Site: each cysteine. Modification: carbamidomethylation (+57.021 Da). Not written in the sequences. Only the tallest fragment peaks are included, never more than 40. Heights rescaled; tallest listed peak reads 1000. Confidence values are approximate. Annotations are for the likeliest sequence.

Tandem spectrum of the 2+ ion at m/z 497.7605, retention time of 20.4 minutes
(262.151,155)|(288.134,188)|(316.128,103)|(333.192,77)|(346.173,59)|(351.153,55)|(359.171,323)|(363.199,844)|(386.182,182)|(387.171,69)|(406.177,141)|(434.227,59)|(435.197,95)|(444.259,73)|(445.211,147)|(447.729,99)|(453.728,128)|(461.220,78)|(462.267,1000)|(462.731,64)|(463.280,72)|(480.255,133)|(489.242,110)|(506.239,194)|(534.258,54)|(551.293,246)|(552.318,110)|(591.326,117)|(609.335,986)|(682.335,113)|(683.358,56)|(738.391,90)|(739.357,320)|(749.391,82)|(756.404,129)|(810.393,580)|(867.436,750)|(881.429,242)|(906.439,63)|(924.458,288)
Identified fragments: y8 (810.39) | y7 (739.36) | y5 (551.29) | y9 (881.43) | y2 (262.15) | y4 (480.26) | y6 (682.34) | precursor-NH3²⁺ (489.24) | y3 (333.19)
Peptide: LAAGMAFASR
ID confidence: 99%
Chemical formula: C43H71N13O12S
Theoretical neutral mass: 993.5066 Da
Error: -0.1 ppm
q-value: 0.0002
Protein: Pyruvate dehydrogenase E1 component subunit alpha (pdhA, Q1D8Y8)
Protein positions: 140-149
Termini: one end was not made by the enzyme
Stretches of unproven order: S9-R10

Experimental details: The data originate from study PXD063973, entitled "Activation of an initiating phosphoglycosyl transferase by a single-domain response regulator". Sample organism: Myxococcus xanthus DK 1622. Experimental condition: strain: DK1622 background; material: cells. Cleaved with trypsin. Instrument = Orbitrap Exploris 480; fragmentation = HCD.